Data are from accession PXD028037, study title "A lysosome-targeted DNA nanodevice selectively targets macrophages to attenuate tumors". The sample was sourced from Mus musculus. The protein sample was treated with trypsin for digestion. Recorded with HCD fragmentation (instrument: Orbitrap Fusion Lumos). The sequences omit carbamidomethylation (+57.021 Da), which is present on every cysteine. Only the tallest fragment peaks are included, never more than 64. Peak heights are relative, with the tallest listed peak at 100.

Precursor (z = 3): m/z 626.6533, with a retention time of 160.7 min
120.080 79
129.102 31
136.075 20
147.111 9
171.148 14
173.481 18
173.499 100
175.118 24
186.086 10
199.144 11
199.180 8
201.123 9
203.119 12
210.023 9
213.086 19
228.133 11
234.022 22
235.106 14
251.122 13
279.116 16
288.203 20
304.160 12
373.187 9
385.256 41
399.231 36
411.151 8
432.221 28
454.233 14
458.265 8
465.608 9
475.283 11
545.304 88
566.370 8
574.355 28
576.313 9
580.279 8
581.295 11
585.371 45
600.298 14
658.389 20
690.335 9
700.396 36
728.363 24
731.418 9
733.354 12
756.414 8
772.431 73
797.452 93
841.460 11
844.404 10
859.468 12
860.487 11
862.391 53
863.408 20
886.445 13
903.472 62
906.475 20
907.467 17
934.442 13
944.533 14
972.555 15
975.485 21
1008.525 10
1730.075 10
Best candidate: VVLCFGEEFPDTVPLR (prob. 0.99)
Calculated monoisotopic mass: 1876.9393 Da | Error: -0.7 ppm | From protein: Interferon regulatory factor 8 (Irf8, P23611) | Taxon: Mus musculus | Measured neutral mass: 1876.938 Da | Residues whose order the peaks leave open: L3-E8, T12-V13
Assignments: y7 797.45; imm. F 120.08; y5 585.37; y3 385.26; y6 700.40; y7²⁺ 399.23; y1 175.12; y2 288.20; y8 944.53; a2 171.15; b8 934.44; b2 199.14; internal VLC 373.19
Probably mixed in: DFKVDQEIMNIIQER (3+, m/z 626.65): y2 304.16; y3 432.22; y4 545.30; y5 658.39; b6 733.35; y6 772.43; b7 862.39; y7 903.47